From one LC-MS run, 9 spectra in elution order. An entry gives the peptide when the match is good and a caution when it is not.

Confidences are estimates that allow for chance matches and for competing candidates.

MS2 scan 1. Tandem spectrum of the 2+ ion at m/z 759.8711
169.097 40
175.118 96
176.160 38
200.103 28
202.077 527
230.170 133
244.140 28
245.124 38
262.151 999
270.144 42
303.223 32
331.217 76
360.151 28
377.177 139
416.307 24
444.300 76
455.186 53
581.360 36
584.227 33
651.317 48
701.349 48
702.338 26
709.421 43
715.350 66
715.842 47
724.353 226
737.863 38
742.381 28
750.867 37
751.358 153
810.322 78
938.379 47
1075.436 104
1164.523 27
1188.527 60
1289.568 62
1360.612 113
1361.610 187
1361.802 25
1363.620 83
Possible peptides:
  [+229.1629]-TIHQPEETNQA plus a sodium ion in place of a proton (+21.982 Da), site not determined (confidence 90%)
Measured neutral mass: 1517.728 Da
Peak assignments: y5 (584.23) | y7 (810.32) | y8 (938.38) | y9 (1075.44) | y10 (1188.53) | b1 (331.22) | b2 (444.30) | b3 (581.36) | b4 (709.42) | b9^2 (651.32) | b10^2 (715.35) | y2-H2O (200.10) | a1 (303.22) | a2 (416.31) | precursor-H2O^2 (750.87) | precursor-NH3^2 (751.36) | tag ion (230.17)

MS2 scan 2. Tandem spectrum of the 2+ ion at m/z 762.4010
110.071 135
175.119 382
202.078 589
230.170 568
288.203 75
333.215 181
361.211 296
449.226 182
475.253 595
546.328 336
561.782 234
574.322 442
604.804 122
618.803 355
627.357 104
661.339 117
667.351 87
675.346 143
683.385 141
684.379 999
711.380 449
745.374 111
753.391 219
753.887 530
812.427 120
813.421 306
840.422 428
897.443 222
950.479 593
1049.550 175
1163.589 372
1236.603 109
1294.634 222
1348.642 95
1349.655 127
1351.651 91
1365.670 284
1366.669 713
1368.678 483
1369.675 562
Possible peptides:
  [+229.1629]-MNVHEGPQNIR (confidence 99%)
Elemental formula: C61[13C]4H107N20[15N]O19S
Monoisotopic mass: 1522.7877 Da
Precursor mass error: -0.2 ppm
Share of listed intensity explained: 71%
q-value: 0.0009
Measured neutral mass: 1522.787 Da
Peak assignments: y1 (175.12) | y2 (288.20) | y5 (627.36) | y6 (684.38) | y7 (813.42) | y8 (950.48) | y9 (1049.55) | y10 (1163.59) | b1 (361.21) | b2 (475.25) | b3 (574.32) | b4 (711.38) | b5 (840.42) | b6 (897.44) | b6^2 (449.23) | b8^2 (561.78) | b9 (1236.60) | b9^2 (618.80) | b10^2 (675.35) | y6-NH3 (667.35) | a1 (333.22) | a3 (546.33) | a4 (683.39) | a5 (812.43) | precursor-H2O^2 (753.39) | precursor-NH3^2 (753.89) | immonium H (110.07) | tag ion (230.17)

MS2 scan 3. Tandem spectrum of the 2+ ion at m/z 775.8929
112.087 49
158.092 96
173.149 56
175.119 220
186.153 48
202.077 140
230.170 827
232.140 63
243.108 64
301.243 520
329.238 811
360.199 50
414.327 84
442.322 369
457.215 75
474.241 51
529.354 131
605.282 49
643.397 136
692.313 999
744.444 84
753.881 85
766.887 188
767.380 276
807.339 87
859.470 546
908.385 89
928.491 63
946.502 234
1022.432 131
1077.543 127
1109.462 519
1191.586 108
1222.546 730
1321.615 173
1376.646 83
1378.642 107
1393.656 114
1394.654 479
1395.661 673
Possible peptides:
  [+229.1629]-VISNADPLNQGR with a calcium ion in place of two protons (+37.947 Da) (unlocalised) (confidence 90%)
Measured neutral mass: 1549.771 Da
Peak assignments: y1 (175.12) | y2 (232.14) | y3 (360.20) | y4 (474.24) | y8 (908.39) | y9 (1022.43) | y10 (1109.46) | y11 (1222.55) | b1 (329.24) | b2 (442.32) | b3 (529.35) | b4 (643.40) | b8 (1077.54) | b9 (1191.59) | y1-NH3 (158.09) | y4-NH3 (457.22) | a1 (301.24) | a2 (414.33) | precursor-H2O^2 (766.89) | precursor-NH3^2 (767.38) | internal-NQ (243.11) | immonium R-NH3 (112.09) | tag ion (230.17)

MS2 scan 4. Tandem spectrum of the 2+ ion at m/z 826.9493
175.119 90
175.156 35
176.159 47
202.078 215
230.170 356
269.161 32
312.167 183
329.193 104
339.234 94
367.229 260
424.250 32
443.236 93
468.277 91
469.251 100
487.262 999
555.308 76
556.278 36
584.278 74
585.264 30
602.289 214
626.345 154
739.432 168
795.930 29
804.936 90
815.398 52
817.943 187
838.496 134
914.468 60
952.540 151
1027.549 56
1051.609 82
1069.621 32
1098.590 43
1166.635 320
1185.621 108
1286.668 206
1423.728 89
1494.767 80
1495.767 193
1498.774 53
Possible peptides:
  [+229.1629]-HTSALVNVN[+0.9840]GTPGR (confidence 99%)
Elemental formula: C67[13C]4H118N21[15N]O23
Monoisotopic mass: 1651.8845 Da
Precursor mass error: -0.3 ppm
Share of listed intensity explained: 81%
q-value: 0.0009
Measured neutral mass: 1651.884 Da
Peak assignments: y1 (175.12) | y3 (329.19) | y5 (487.26) | y6 (602.29) | y8 (815.40) | y9 (914.47) | y10 (1027.55) | y11 (1098.59) | y12 (1185.62) | y13 (1286.67) | b1 (367.23) | b2 (468.28) | b3 (555.31) | b4 (626.35) | b5 (739.43) | b6 (838.50) | b7 (952.54) | b8 (1051.61) | b9 (1166.64) | y3-NH3 (312.17) | y5-H2O (469.25) | y6-H2O (584.28) | y6-NH3 (585.26) | a1 (339.23) | precursor-H2O^2 (817.94) | tag ion (230.17)

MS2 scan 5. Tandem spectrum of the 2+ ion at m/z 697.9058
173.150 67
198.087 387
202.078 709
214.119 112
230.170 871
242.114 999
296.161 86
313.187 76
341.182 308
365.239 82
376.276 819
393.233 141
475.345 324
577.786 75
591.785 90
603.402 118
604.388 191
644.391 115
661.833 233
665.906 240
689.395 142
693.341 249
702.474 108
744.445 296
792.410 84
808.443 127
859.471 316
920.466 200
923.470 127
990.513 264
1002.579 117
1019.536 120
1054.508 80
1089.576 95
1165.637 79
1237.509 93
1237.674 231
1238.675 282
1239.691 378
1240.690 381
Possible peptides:
  [+229.1629]-YQGN[+0.9840]VQVK[+229.1629] (confidence 70%)
  [+229.1629]-YQ[+0.9840]GNVQVK[+229.1629] (confidence 30%)
Same sequence; the site is what is uncertain.
Measured neutral mass: 1393.797 Da
Peak assignments, taking the likeliest candidate: y1 (376.28) | y2 (475.35) | y3 (603.40) | y4 (702.47) | y7 (1002.58) | b1 (393.23) | b4 (693.34) | b5 (792.41) | b6 (920.47) | b7 (1019.54) | a1 (365.24) | precursor-NH3^2 (689.40) | tag ion (230.17)

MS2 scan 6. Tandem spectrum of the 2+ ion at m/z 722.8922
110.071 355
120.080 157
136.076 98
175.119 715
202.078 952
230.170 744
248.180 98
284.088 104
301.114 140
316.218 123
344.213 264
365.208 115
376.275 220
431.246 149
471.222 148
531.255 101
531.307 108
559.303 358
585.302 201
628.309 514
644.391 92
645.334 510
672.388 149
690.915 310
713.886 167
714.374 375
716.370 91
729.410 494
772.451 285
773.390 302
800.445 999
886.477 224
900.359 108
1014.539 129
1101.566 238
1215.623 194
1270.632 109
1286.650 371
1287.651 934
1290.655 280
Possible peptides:
  [+229.1629]-NSQLGAPPFER (confidence 99%)
Elemental formula: C61[13C]4H102N17[15N]O19
Monoisotopic mass: 1443.7673 Da
Precursor mass error: +1.7 ppm
Share of listed intensity explained: 62%
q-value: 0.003
Source protein: Outer membrane protein assembly factor BamA (bamA, A0A411DNP8)
Measured neutral mass: 1443.770 Da
Peak assignments: y1 (175.12) | y5 (645.33) | y6 (716.37) | y7 (773.39) | y8 (886.48) | y9 (1014.54) | y10 (1101.57) | b1 (344.21) | b2 (431.25) | b3 (559.30) | b4 (672.39) | b5 (729.41) | b6 (800.45) | y4-NH3 (531.26) | y5-NH3 (628.31) | a1 (316.22) | a3 (531.31) | a4 (644.39) | a6 (772.45) | precursor-H2O^2 (713.89) | precursor-NH3^2 (714.37) | internal-PPFE (471.22) | immonium F (120.08) | tag ion (230.17)

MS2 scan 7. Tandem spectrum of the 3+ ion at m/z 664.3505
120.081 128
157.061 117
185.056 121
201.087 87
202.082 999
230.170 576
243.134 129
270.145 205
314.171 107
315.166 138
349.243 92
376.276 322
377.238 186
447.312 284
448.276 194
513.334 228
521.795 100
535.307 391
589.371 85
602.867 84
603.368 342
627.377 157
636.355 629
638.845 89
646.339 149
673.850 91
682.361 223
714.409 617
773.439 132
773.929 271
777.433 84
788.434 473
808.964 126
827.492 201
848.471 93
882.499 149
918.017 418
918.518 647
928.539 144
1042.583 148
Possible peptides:
  SNIEAISSFNTISNHK[+229.1629] (confidence 99%)
Elemental formula: C83[13C]4H140N23[15N]O29
Monoisotopic mass: 1990.0323 Da
Precursor mass error: -1.3 ppm
Share of listed intensity explained: 45%
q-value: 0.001
Measured neutral mass: 1990.030 Da
Peak assignments: y1 (376.28) | y2 (513.33) | y3 (627.38) | y4 (714.41) | y5 (827.49) | y6 (928.54) | y7 (1042.58) | y7^2 (521.80) | y9^2 (638.85) | y10^2 (682.36) | b2 (202.08) | b3 (315.17) | y10-NH3^2 (673.85) | b2-NH3 (185.06) | internal-IEA (314.17) | immonium F (120.08) | tag ion (230.17)

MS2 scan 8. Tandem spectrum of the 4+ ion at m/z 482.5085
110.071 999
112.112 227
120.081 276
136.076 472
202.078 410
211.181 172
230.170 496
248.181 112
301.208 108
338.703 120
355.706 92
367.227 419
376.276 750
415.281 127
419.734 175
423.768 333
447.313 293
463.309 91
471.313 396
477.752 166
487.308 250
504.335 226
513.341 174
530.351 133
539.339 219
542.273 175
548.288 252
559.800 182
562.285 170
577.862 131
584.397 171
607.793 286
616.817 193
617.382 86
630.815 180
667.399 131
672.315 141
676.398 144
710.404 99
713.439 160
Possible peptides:
  [+229.1629]-AIGLEMEGAHYQK[+229.1629] plus a sodium ion in place of a proton (+21.982 Da), site not determined (confidence 90%)
Measured neutral mass: 1926.005 Da
Peak assignments: y1 (376.28) | y2 (504.34) | y3 (667.40) | y7^2 (542.27) | y8^2 (607.79) | y9^2 (672.32) | b1 (301.21) | b3 (471.31) | b4 (584.40) | b5 (713.44) | b10^2 (630.82) | y2-NH3 (487.31) | immonium H (110.07) | immonium Y (136.08) | tag ion (230.17)

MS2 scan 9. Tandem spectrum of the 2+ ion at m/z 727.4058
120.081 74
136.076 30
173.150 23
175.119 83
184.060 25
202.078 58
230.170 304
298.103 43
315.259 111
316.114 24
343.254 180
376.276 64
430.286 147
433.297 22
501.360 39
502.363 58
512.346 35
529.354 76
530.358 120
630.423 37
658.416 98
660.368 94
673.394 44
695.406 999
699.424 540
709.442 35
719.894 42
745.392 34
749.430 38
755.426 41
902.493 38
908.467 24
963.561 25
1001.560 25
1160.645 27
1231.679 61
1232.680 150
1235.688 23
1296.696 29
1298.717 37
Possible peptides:
  [+229.1629]-GGM[+15.9949]LTNFVTIR (confidence 55%)
Measured neutral mass: 1452.797 Da
Peak assignments: y1 (175.12) | y6 (749.43) | y8 (963.56) | b6-CH4SO (755.43) | b7-CH4SO (902.49) | b8-CH4SO (1001.56) | precursor-CH4SO^2 (695.41) | immonium F (120.08) | tag ion (230.17)

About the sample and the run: Sample source (organism): Chryseobacterium sp. P567. Sample conditions: strain: WX1; material: cells; time: 24 h; medium: doxycycline degradation medium. Digestion of the proteins employed trypsin. Fragmentation: HCD; instrument: Orbitrap Exploris 480.